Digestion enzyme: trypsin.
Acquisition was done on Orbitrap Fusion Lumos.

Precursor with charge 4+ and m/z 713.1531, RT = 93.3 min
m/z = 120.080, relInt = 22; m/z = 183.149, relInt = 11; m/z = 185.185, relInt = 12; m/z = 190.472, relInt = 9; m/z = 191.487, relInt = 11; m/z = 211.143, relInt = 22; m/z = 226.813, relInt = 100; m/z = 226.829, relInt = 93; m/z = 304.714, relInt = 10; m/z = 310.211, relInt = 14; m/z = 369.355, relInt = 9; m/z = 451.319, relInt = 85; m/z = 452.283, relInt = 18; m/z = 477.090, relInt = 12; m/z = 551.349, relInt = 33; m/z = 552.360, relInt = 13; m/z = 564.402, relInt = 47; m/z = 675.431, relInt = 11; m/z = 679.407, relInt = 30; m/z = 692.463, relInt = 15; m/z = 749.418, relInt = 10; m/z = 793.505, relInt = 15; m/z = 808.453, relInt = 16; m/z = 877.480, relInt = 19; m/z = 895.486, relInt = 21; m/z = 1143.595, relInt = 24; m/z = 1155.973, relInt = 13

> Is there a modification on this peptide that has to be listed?
Yes. Modification(s): a TMTpro tag on the N-terminus and a TMTpro tag on K19.

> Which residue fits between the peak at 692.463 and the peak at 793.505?
The gap comes to 101.042. The residue that fits is threonine (T), residue mass 101.048.

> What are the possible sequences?
1. [TMTpro]-FVQESFTPLVITENFTQLK[TMTpro] (very high)

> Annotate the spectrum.
451.319 → y1
564.402 → y2
692.463 → y3
793.505 → y4
452.283 → b1
551.349 → b2
679.407 → b3
808.453 → b4
895.486 → b5
1143.595 → b7
675.431 → y3-NH3
877.480 → b5-H2O
183.149 → internal PL-CO
211.143 → internal PL
310.211 → internal PLV
120.080 → imm(F)

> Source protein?
Adenylate cyclase, putative (cyaB, Q6MRJ8), residues 52 to 70.

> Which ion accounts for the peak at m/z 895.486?
Ion b5 is the peak at m/z 895.486: the first 5 residues (FVQES), charge 1+.

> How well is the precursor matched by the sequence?
Theoretical m/z = 713.1541, thus error = -1.4 ppm.